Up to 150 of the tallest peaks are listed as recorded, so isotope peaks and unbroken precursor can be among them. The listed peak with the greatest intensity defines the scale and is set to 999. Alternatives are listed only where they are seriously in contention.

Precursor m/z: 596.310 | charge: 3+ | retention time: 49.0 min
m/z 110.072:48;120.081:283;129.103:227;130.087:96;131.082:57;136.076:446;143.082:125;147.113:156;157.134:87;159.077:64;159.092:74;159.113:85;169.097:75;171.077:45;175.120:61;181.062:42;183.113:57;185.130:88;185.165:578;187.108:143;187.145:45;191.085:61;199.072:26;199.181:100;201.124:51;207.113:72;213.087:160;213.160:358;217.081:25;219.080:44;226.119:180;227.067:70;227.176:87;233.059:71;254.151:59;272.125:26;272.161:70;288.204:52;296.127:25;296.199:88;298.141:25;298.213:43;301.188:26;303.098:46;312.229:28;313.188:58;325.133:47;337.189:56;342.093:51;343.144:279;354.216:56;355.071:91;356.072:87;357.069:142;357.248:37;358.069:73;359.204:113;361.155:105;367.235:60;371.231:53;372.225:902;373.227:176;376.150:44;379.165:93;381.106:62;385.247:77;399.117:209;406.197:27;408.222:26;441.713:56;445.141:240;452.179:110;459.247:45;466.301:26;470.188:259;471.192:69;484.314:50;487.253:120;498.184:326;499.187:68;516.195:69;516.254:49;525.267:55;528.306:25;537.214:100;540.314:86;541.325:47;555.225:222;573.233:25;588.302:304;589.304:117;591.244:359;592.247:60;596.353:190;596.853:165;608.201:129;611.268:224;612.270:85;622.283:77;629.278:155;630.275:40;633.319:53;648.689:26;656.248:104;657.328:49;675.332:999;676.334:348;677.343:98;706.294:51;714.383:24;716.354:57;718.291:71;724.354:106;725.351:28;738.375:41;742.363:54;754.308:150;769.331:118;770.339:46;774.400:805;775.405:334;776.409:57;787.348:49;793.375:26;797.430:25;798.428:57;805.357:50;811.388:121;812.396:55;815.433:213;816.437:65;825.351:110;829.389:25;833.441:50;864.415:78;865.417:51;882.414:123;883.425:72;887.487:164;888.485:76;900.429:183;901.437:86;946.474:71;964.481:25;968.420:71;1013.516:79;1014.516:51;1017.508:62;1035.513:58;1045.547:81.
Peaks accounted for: y1 +K at 147.113; y3 +PQ at 372.225; y4 +D at 487.253; y5 +T at 588.302; y6 +S at 675.332; y7 +V at 774.400; y8 +I at 887.487; y10 +SA at 1045.547; b5 at 516.195; b6 +I at 629.278; b7 +L at 742.363; b8 +S at 829.389; b9 +A at 900.429; b10 +I at 1013.516; y1-H2O at 129.103; y1-NH3 at 130.087; y3-H2O at 354.216; b2-H2O at 227.067; b3-H2O at 342.093; b4-H2O at 399.117; b5-H2O at 498.184; b6-H2O at 611.268; b7-H2O at 724.354; b8-H2O at 811.388; b9-H2O at 882.414; a2 at 217.081; LSA-H2O internal at 254.151; DGV internal at 272.125; LSA internal at 272.161; SAIV internal at 371.231; ILSA internal at 385.247; y3 isotope at 373.227; b5-H2O isotope at 499.187; y5 isotope at 589.304; b6-H2O isotope at 612.270; y6 isotope at 676.334; y6 2nd isotope at 677.343; b7-H2O isotope at 725.351; y7 isotope at 775.405; y7 2nd isotope at 776.409; b8-H2O isotope at 812.396; b9-H2O isotope at 883.425; y8 isotope at 888.485; b9 isotope at 901.437; b10 isotope at 1014.516
Leading candidate: EDDGVILSAIVSTDPQK (high, 99%)
Modifications: none
Calculated monoisotopic mass: 1785.8996 Da
Bonds covered: 11 of 16
Protein match: Beta,beta-carotene 15,15'-dioxygenase (BCO1, Q9HAY6)
Residues: 469-485
Species: Homo sapiens
Observed mass: 1785.908 Da

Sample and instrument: The sample was prepared from Homo sapiens. Note that fragmentation was by HCD.